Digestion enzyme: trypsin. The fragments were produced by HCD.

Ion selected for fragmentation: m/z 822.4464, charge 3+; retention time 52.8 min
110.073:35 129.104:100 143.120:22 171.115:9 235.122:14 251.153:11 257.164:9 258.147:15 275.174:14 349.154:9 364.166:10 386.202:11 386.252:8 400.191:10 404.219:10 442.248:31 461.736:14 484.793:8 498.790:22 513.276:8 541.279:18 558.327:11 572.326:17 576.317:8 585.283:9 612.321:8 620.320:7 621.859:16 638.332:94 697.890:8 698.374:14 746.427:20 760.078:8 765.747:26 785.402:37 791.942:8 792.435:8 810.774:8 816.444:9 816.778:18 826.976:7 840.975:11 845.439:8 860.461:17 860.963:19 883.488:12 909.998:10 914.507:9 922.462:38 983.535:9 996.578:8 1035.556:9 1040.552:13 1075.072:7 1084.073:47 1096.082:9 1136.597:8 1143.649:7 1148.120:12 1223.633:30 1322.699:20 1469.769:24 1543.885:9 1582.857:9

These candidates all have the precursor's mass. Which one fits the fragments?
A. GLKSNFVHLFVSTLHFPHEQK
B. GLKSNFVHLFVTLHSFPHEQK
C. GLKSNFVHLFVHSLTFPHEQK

A

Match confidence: confident, 99%
Assignments: y1-18 129.10, y5 638.33, y18(2+) 1084.07, y7 922.46, y6 785.40, immonium H 110.07, b8(2+) 442.25, y10 1223.63, y19(3+) 765.75, y12 1469.77, a2 143.12, b9(2+) 498.79, y11 1322.70, b7 746.43, y14(2+) 13C 860.96, p-17(3+) 816.78, y4 541.28, y14(2+) 860.46, b10(2+) 572.33, b11(2+) 621.86, y2-17 258.15, y2 275.17, internal PH 235.12, y7(2+) 461.74, y17(2+) 1040.55, y19(2+) 1148.12, b8 883.49, internal HL 251.15, b15(2+) 840.98, y3 404.22, internal PHE 364.17, y15(2+) 910.00, y2-18 257.16, internal SNF 349.15, y8 1035.56, b19(2+) 1096.08, y13 1582.86, b2 171.12, y16(2+) 983.54, p-18(3+) 816.44, b14 1543.89, b16(2+) 914.51, y9 1136.60, b9 996.58, y10(2+) 612.32, y5-18 620.32, y18-18(2+) 1075.07, b10 1143.65